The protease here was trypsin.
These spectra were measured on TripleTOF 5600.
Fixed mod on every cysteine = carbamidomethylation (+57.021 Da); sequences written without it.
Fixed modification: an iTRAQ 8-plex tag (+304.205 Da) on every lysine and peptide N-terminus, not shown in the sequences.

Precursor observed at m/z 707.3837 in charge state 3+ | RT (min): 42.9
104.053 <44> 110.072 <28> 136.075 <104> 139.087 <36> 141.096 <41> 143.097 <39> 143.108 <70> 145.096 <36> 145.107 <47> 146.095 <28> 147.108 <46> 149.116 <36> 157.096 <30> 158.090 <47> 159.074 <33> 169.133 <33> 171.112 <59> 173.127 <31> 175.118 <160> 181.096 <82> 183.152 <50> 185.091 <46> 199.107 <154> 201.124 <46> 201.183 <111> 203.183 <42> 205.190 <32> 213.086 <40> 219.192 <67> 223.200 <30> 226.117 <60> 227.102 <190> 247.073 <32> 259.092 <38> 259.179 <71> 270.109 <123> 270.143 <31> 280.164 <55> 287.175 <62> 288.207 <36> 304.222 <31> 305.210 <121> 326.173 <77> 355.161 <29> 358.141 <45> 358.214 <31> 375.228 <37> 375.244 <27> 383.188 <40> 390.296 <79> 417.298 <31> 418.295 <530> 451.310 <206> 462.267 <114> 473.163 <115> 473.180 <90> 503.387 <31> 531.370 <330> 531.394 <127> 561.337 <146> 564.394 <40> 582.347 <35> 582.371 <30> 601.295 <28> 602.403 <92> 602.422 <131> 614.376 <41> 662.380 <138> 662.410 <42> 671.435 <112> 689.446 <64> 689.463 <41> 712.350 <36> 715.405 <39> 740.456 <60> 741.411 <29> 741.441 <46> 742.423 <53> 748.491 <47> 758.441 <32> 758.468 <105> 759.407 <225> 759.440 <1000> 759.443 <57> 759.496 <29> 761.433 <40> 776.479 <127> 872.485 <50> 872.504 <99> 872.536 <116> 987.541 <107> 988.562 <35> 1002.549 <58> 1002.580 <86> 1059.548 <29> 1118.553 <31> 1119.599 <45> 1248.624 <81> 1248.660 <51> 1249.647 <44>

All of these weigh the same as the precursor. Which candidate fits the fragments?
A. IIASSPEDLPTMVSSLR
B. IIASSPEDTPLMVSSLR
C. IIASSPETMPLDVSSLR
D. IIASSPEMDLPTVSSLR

Choice D (IIASSPEMDLPTVSSLR). Matched ions (b and y): 10 for A, 10 for B, 10 for C and 15 for D.

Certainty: 99%
Explained peaks: y_7 759.440; b_1 418.295; internal PE 227.102; y_1 175.118; internal PT 199.107; y_5 561.337; y_6 662.380; b_3 602.422; b_5 776.479; cleaved tag 305.210; y_4 462.267; b_4-H2O 671.435; y_9 987.541; b_5-H2O 758.468; y_8 872.504; b_7 1002.580; internal PT-H2O 181.096; a_1 390.296; internal DLP 326.173; b_4 689.446; internal PT-CO 171.112; y_7-NH3 742.423; b_9 1248.660; y_1-NH3 158.090; internal TV 201.124; internal SP 185.091; internal PEM 358.141; imm M 104.053; y_3 375.228; y_2 288.207; internal AS 159.074; internal MD 247.073; internal TV-CO 173.127; y_3-NH3 358.214; a_2 503.387; internal SP-CO 157.096; y_7-H2O 741.411